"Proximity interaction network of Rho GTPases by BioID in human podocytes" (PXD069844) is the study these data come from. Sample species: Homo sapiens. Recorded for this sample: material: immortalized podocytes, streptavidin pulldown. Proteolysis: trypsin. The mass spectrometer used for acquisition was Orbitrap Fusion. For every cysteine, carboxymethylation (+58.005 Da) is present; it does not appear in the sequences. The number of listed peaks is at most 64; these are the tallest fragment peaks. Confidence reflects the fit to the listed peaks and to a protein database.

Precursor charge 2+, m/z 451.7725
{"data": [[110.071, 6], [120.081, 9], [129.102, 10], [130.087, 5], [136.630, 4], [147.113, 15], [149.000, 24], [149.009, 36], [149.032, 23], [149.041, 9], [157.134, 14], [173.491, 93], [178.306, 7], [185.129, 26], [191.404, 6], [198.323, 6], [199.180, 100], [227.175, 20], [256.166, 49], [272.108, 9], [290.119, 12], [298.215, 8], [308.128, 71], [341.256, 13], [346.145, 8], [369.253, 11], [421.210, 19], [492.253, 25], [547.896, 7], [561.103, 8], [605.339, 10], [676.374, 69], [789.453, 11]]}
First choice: LIALAICK (confidence 99%)
Modified residues: only the fixed ones; Precursor mass error: -0.3 ppm; From protein: THO complex subunit 2 (THOC2, Q8NI27); Protein positions: 378-385
Explained peaks: 129.102 -> y(1)-H2O, 130.087 -> y(1)-NH3, 147.113 -> y(1), 157.134 -> int IA-CO, 185.129 -> int IA, 199.180 -> a(2), 227.175 -> b(2), 256.166 -> int ALA, 290.119 -> y(2)-H2O, 298.215 -> b(3), 308.128 -> y(2), 346.145 -> int AIC, 369.253 -> int IALA, 421.210 -> y(3), 492.253 -> y(4), 605.339 -> y(5), 676.374 -> y(6), 789.453 -> y(7)